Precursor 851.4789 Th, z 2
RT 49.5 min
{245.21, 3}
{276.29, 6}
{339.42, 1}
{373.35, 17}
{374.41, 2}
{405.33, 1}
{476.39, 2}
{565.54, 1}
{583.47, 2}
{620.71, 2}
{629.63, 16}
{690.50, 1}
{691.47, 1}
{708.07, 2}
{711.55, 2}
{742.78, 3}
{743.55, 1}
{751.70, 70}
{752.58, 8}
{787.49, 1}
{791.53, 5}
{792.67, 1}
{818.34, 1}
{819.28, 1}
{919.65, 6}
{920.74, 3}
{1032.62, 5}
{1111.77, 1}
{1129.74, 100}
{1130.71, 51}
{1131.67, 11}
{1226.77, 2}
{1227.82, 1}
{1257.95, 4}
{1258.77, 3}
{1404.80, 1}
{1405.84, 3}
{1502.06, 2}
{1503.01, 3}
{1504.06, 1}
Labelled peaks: {"y2": 276.29, "y3": 405.33, "y4": 476.39, "y6": 690.50, "y7": 791.53, "y8": 919.65, "y9": 1032.62, "y10": 1129.74, "y11": 1257.95, "y11++": 629.63, "y13": 1502.06, "y13++": 751.70, "y10-H2O": 1111.77, "y11-H2O++": 620.71, "y13-H2O++": 742.78, "y7 isotope": 792.67, "y8 isotope": 920.74, "y10 isotope": 1130.71, "y11 isotope": 1258.77, "y13 isotope": 1503.01}
Top candidate: SIPFKPIQTTIAETR, probability 99%
Elemental formula: C77H128N20O23
Monoisotopic mass: 1700.9461 Da
Mass error: -1.7 ppm
Share of listed intensity explained: 82%
Bonds covered: 10 of 14
From protein: Leucine zipper protein 2 (LUZP2, A0A8D0WZU1)
Position in protein: 237-251
Protein's organism: Sus scrofa
Neutral mass: 1700.943 Da
Residues whose order the peaks leave open: S1-I2, P3-F4, T10-I11, T14-R15

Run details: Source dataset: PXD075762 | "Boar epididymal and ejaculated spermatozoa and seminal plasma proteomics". The sample material stems from Sus scrofa domesticus. Conditions of this sample: strain: Pietrain; material: epididymal spermatozoa; health: mature fertile; fraction: gel band 14; extract: SDS extraction, SDS-PAGE in-gel tryptic digest. The peptides result from digestion with trypsin. The fragmentation method was CID, and the measurements were made on LTQ Orbitrap Velos. Fragment m/z values are accurate only to about 0.5.